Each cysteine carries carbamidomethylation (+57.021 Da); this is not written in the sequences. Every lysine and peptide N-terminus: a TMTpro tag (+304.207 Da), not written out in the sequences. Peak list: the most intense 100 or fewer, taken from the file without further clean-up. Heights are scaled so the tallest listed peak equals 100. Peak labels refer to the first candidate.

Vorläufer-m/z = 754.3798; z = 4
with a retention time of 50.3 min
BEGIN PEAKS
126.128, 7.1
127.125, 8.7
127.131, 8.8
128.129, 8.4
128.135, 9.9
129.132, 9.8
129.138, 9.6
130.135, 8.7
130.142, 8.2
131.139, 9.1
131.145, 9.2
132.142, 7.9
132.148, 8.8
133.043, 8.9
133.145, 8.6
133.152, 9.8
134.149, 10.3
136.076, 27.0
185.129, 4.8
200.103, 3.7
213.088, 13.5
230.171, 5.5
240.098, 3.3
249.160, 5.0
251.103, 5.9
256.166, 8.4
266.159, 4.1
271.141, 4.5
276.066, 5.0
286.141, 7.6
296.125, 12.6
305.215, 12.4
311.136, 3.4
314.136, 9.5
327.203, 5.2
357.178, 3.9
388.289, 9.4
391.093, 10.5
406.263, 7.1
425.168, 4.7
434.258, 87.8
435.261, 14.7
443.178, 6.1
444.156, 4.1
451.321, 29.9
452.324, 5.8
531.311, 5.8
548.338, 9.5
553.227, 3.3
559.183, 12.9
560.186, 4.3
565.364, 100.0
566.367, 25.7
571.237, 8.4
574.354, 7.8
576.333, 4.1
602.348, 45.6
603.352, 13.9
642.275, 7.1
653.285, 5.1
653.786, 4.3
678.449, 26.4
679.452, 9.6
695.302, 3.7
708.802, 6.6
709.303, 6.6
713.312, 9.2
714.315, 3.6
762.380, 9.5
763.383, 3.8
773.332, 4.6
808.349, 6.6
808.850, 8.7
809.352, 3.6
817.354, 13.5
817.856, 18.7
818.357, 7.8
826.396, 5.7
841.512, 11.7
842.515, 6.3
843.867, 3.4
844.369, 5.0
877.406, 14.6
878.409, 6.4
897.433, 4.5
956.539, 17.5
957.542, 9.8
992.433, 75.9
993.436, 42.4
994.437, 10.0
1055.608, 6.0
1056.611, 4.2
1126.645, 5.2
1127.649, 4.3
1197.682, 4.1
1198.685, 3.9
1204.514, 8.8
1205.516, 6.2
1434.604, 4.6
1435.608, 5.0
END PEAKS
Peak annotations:
- 126.128: tag reporter
- 127.125: tag reporter
- 127.131: tag reporter
- 128.129: tag reporter
- 128.135: tag reporter
- 129.132: tag reporter
- 129.138: tag reporter
- 130.135: tag reporter
- 130.142: tag reporter
- 131.139: tag reporter
- 131.145: tag reporter
- 132.142: tag reporter
- 132.148: tag reporter
- 133.043: immonium C(cam)
- 133.145: tag reporter
- 133.152: tag reporter
- 134.149: tag reporter
- 136.076: immonium Y
- 185.129: internal AL
- 200.103: internal QA
- 213.088: internal DP
- 256.166: internal AAL
- 271.141: internal QAA
- 276.066: internal CD
- 286.141: internal AVD
- 296.125: internal PDT-H2O
- 305.215: whole tag
- 314.136: internal PDT
- 327.203: internal AALA
- 357.178: internal AAVD
- 391.093: internal CDD
- 406.263: a1
- 434.258: b1
- 435.261: b1 13C
- 443.178: internal PDTE
- 444.156: internal PACD
- 451.321: y1
- 452.324: y1 13C
- 531.311: b2
- 548.338: y2-NH3
- 559.183: internal PACDD
- 560.186: internal PACDD 13C
- 565.364: y2
- 566.367: y2 13C
- 571.237: internal PDTEQ
- 574.354: a3
- 602.348: b3
- 603.352: b3 13C
- 642.275: internal PDTEQA
- 678.449: y3
- 679.452: y3 13C
- 762.380: b4
- 763.383: b4 13C
- 841.512: y4
- 842.515: y4 13C
- 877.406: b5
- 878.409: b5 13C
- 956.539: y5
- 957.542: y5 13C
- 992.433: b6
- 993.436: b6 13C
- 994.437: b6 13C2
- 1055.608: y6
- 1056.611: y6 13C
- 1126.645: y7
- 1127.649: y7 13C
- 1197.682: y8
- 1198.685: y8 13C
- 1204.514: b8
- 1205.516: b8 13C
- 1434.604: b10
- 1435.608: b10 13C
Matches:
- EPACDDPDTEQAALAAVDYINK | 99%
Modifications: only the fixed ones | Chemical formula: C117[13C]14H206N28[15N]4O46S | Precursor error: +2.2 ppm | Explained intensity: 85% | Backbone bonds with an ion: 16 of 21 | Protein: Alpha-2-HS-glycoprotein (AHSG, P12763) | Residues: 29-50 | Species: Bos taurus | Stretches of unproven order: P7-D8, T9-E10, Q11-L14

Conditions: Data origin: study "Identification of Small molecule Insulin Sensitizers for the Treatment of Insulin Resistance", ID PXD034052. Sample species: Mus musculus. Sample conditions: multiplex: pooled TMTpro-16plex channels of mixed experimental conditions. Proteolytic enzyme: trypsin. Instrument = Orbitrap Eclipse; fragmentation = HCD.